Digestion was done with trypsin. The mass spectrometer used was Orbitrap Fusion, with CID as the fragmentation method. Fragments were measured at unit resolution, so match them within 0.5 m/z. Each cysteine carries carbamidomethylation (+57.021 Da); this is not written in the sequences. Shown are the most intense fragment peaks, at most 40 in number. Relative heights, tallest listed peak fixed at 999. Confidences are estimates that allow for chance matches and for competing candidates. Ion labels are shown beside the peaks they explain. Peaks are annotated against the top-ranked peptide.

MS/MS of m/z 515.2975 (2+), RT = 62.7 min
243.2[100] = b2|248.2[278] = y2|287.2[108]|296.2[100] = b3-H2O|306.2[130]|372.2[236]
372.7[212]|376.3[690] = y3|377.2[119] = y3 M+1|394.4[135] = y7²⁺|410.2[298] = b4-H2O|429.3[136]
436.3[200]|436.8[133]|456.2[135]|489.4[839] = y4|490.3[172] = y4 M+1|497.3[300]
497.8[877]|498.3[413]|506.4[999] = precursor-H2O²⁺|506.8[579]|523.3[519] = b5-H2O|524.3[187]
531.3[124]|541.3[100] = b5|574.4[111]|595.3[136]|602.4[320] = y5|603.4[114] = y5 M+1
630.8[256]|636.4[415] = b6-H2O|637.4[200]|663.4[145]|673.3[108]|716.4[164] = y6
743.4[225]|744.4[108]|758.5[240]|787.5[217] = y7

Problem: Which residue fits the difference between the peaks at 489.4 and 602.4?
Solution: Between the peaks lies a gap of 113.0, matching leucine or isoleucine (L/I), for which the residue mass is 113.1.

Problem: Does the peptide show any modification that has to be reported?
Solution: No, nothing to report.

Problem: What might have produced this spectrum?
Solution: ELANLIQTK
Probability correct: 0.99
Next best: none found